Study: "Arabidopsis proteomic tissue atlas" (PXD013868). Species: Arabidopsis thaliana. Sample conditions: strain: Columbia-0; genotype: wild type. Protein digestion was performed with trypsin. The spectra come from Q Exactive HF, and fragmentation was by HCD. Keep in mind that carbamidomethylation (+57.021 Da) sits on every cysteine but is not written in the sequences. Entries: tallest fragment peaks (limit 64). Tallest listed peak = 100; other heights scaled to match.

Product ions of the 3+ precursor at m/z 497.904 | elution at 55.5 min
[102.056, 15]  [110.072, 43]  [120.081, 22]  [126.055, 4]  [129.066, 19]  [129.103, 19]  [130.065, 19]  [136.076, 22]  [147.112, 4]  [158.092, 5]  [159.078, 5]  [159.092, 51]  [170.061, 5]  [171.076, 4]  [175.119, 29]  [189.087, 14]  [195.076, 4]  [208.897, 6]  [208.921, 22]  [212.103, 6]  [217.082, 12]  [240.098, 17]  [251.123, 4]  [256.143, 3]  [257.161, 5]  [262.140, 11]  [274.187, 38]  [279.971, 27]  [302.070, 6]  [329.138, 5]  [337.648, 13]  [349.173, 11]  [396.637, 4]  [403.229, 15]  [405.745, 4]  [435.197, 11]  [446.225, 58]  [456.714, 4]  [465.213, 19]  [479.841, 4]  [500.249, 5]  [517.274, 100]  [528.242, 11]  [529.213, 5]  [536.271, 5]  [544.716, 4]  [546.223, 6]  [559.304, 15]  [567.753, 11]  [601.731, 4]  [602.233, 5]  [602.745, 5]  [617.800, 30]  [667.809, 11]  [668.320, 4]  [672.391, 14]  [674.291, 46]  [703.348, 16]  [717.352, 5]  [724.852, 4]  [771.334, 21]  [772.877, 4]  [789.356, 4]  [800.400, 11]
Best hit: EQYRDPWNEVR - 99%
Calculated mass: 1490.6902 Da
Share of listed intensity explained: 49%
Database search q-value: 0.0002
Neutral mass: 1490.690 Da
Residues whose order the peaks leave open: E1-Q2, R4-D5
Fragment matches: 175.119 y1+ +R | 274.187 y2+ +V | 403.229 y3+ +E | 517.274 y4+ +N | 703.348 y5+ +W | 800.400 y6+ +P | 536.271 y8++ +RD | 617.800 y9++ +Y | 789.356 b6+ | 158.092 y1-NH3+ | 257.161 y2-NH3+ | 500.249 y4-NH3+ | 240.098 b2-H2O+ | 674.291 b5-H2O+ | 337.648 b5-H2O++ | 771.334 b6-H2O+ | 102.056 a1+ | 435.197 int YRD | 136.076 Imm-Y | 159.092 Imm-W